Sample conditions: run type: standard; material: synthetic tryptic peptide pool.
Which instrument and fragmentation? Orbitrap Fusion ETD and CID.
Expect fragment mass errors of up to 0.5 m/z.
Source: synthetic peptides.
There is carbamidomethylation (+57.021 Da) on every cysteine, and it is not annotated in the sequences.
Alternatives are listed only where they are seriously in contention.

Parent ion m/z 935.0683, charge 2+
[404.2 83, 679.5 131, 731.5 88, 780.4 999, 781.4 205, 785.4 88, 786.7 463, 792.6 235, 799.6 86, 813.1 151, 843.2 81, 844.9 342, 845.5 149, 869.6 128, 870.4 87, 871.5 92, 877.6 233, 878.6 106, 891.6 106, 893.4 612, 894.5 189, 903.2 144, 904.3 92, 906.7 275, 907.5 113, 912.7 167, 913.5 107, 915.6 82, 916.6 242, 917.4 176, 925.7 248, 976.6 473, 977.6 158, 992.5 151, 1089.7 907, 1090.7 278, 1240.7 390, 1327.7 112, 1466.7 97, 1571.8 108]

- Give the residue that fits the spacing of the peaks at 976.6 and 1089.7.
  Between the peaks lies a gap of 113.1, matching leucine or isoleucine (L/I), for which the residue mass is 113.1.

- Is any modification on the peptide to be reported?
  Yes, it has oxidation on M15.

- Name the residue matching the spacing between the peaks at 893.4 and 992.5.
  That is a gap of 99.1, so it matches valine (V) (residue mass 99.1).

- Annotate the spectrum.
  y6 780.4
y7 +L 893.4
y8 +V 992.5
y14 1571.8
y14^2 786.7
y15^2 +I 843.2
b9 877.6
b10 +V 976.6
b11 +L 1089.7
b15^2 813.1
y6+i 781.4
y7+i 894.5
b10+i 977.6
b11+i 1090.7

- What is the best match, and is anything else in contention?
  LAIPAAKLVVLPYQM[Oxidation]LL [0.99]

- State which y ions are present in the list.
  y6, y7, y8, y14 and y15.

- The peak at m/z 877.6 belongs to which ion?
  m/z 877.6 is labelled b9, which refers to the first 9 residues (LAIPAAKLV), charge 1+.